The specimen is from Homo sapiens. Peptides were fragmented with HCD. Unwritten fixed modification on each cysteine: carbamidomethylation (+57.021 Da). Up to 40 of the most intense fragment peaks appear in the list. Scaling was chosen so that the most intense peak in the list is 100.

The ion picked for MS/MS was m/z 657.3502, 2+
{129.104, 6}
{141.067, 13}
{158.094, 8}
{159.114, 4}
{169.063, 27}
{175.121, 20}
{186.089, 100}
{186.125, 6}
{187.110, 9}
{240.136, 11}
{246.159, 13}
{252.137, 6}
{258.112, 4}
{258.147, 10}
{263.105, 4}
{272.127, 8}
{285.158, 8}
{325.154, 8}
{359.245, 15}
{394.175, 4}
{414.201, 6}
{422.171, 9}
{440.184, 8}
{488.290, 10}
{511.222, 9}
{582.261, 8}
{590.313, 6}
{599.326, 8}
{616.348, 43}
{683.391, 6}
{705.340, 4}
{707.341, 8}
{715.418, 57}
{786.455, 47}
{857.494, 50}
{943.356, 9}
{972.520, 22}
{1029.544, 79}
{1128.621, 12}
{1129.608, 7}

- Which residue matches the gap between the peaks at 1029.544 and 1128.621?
  The separation is 99.077, consistent with valine (V) at residue mass 99.068.

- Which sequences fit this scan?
  ANVGDAAVQELAR, 0.99

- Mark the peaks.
  158.094	a2
169.063	b2-NH3
175.121	y1
186.089	b2
246.159	y2
258.112	QE internal
272.127	VGD internal
285.158	b3
325.154	b4-NH3
359.245	y3
440.184	b5-NH3
488.290	y4
511.222	b6-NH3
582.261	b7-NH3
599.326	y5-NH3
616.348	y5
715.418	y6
786.455	y7
857.494	y8
972.520	y9
1029.544	y10
1128.621	y11